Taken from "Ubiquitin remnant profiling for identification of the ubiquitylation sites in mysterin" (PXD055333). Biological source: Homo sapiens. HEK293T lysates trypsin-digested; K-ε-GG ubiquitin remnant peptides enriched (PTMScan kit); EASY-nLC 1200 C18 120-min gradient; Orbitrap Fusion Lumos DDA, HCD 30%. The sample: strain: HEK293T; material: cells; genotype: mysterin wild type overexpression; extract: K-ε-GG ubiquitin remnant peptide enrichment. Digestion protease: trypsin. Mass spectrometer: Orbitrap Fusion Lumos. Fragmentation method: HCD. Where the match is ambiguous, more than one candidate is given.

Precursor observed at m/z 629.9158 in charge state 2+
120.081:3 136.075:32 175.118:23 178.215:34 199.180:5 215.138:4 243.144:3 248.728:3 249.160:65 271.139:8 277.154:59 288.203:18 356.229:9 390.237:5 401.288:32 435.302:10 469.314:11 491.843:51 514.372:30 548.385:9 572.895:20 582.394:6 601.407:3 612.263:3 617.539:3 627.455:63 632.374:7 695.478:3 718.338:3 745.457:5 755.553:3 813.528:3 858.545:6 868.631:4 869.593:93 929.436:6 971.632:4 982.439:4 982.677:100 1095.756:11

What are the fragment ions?
175.118: y1; 288.203: y2; 401.288: y3; 514.372: y4; 627.455: y5; 869.593: y6; 435.302: y6(2+); 982.677: y7; 491.843: y7(2+); 1095.756: y8; 548.385: y8(2+); 277.154: b2; 390.237: b3; 632.374: b4; 745.457: b5; 858.545: b6; 971.632: b7; 249.160: a2; 356.229: int IK(gg); 469.314: int LIK(gg); 582.394: int LIK(gg)L; 136.075: Y immonium

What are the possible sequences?
YLIK(gg)LLLLR - very strong

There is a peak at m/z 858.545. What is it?
Assignment for m/z 858.545: b6, i.e. the first 6 residues (YLIKLL), charge 1+.